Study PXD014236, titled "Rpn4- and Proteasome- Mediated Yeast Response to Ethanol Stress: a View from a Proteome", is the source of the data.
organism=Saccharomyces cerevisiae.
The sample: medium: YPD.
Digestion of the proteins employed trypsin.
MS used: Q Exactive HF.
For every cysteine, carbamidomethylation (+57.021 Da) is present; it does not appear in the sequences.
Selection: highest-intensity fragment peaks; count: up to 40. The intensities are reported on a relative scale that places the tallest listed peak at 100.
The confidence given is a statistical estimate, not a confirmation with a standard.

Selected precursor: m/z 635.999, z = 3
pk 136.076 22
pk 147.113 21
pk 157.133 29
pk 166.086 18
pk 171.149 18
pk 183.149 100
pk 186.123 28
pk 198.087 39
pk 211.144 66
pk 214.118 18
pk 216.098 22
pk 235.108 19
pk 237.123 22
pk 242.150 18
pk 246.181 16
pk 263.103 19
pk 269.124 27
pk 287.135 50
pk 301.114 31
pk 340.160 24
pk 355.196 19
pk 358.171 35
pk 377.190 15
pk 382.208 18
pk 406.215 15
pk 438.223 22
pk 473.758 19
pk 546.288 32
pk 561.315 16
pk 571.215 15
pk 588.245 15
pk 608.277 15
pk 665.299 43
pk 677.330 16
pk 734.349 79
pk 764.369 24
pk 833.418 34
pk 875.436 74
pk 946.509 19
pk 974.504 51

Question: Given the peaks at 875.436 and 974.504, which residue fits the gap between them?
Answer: gap=99.068; residue=valine (V); residue mass=99.068

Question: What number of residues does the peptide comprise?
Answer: 20 residues.

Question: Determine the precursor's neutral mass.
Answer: Take the m/z, subtract 1.00728, multiply what remains by 3, and you get 1904.975 Da.

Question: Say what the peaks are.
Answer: 147.113 y1 +K, 246.181 y2 +V, 546.288 y5 +GEN, 677.330 y6 +M, 734.349 y7 +G, 833.418 y8 +V, 211.144 b2 +PL, 561.315 b6, 875.436 b10, 438.223 b10++, 974.504 b11 +V, 183.149 a2, 946.509 a11, 186.123 internal-NV-CO, 214.118 internal-NV, 301.114 internal-GEN

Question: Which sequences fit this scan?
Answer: PLVGGHEGAGVVVGMGENVK [firm]

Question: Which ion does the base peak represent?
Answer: m/z 183.149 is identified as a2, representing the first 2 residues (PL), charge 1+, minus CO.

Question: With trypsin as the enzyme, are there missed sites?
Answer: It has none.

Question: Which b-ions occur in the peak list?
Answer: b2, b6, b10 and b11.